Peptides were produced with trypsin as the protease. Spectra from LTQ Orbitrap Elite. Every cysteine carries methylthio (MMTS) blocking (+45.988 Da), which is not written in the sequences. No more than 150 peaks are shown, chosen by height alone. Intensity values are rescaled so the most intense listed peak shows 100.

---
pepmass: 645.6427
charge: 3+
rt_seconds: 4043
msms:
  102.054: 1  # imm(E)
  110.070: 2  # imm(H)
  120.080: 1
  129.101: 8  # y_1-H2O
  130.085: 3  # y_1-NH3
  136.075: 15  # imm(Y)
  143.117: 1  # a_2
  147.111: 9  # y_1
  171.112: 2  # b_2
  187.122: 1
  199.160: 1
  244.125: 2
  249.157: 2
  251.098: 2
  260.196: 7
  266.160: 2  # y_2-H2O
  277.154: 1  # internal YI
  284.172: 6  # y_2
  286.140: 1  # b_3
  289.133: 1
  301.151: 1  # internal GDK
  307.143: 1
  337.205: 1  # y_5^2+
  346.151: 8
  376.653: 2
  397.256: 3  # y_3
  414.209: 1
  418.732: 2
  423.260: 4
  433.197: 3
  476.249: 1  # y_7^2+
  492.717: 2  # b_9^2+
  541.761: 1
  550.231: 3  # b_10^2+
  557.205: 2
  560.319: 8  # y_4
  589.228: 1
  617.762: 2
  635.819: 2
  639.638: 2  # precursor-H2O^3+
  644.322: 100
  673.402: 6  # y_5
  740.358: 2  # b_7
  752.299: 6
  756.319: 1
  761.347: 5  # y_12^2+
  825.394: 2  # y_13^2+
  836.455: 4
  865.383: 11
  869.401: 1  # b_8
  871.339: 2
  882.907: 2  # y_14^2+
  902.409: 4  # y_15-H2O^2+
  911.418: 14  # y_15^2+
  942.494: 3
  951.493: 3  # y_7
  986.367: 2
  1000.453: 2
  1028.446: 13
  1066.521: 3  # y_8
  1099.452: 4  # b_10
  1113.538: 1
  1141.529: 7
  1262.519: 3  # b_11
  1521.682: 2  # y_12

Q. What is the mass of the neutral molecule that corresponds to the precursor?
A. 1933.906 Da = 3 × (m/z − 1.00728).

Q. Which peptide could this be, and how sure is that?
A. IGDKPDNEDDYIYLHK
Confidence in the match: very strong, 99%

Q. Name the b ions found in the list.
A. b2, b3, b7, b8, b9, b10 and b11.